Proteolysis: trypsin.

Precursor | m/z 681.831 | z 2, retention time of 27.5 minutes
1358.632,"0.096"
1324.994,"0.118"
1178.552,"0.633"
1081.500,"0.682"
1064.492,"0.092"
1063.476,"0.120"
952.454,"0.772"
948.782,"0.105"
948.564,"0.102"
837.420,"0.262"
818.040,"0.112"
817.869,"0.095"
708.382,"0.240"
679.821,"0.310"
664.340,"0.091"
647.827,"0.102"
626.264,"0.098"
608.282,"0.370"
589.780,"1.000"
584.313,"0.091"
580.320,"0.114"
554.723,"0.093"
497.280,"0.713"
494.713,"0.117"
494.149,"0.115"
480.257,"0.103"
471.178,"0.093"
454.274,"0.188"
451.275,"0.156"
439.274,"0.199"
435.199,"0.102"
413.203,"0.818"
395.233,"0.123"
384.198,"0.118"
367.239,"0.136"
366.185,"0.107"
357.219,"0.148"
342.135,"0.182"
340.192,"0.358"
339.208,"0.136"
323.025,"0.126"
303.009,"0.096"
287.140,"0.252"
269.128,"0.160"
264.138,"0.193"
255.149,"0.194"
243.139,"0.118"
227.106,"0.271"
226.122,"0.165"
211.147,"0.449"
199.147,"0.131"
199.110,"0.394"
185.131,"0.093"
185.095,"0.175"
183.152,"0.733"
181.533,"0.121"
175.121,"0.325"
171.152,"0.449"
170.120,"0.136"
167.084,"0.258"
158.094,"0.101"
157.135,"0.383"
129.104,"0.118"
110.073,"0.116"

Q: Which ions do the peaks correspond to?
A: [(175.121, "y1 +R"), (451.275, "y3 +LY"), (580.320, "y4 +E"), (708.382, "y5 +Q"), (837.420, "y6 +E"), (952.454, "y7 +D"), (1081.500, "y8 +E"), (1178.552, "y9 +P"), (589.780, "y9^2"), (185.131, "b2 +AL"), (158.094, "y1-NH3"), (1063.476, "y8-H2O"), (157.135, "a2"), (340.192, "int LPE"), (342.135, "int PED"), (471.178, "int PEDE")]

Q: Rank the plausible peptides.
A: ALPEDEQELYR
Confidence: 99%